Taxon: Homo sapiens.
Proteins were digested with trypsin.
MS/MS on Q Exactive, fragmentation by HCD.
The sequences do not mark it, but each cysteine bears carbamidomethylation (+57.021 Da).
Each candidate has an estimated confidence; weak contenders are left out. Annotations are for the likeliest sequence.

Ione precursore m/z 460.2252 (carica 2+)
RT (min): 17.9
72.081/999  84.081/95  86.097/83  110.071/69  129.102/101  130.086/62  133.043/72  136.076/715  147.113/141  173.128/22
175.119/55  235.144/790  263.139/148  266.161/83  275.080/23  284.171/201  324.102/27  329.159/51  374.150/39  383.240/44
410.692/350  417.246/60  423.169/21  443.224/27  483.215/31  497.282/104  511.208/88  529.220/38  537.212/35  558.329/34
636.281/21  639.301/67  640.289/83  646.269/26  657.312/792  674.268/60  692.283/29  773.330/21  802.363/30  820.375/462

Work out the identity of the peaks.
mz,ion
147.113,y1 +K
284.171,y2 +H
383.240,y3 +V
497.282,y4 +N
657.312,y5 +C
329.159,y5 2+
820.375,y6 +Y
410.692,y6 2+
263.139,b2 +VY
423.169,b3 +C
537.212,b4 +N
636.281,b5 +V
129.102,y1-H2O
130.086,y1-NH3
266.161,y2-H2O
640.289,y5-NH3
235.144,a2
275.080,internal-CN
324.102,internal-YC
374.150,internal-CNV
511.208,internal-CNVH
72.081,imm. V
84.081,imm. K-NH3
110.071,imm. H
133.043,imm. C(cam)
136.076,imm. Y

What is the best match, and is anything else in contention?
VYCNVHK, 99%

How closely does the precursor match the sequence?
Error -2.5 ppm vs. calculated m/z 460.2264.

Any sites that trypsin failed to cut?
Missed sites: 0.

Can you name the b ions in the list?
b2, b3, b4 and b5.

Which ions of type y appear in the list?
y1, y2, y3, y4, y5 and y6.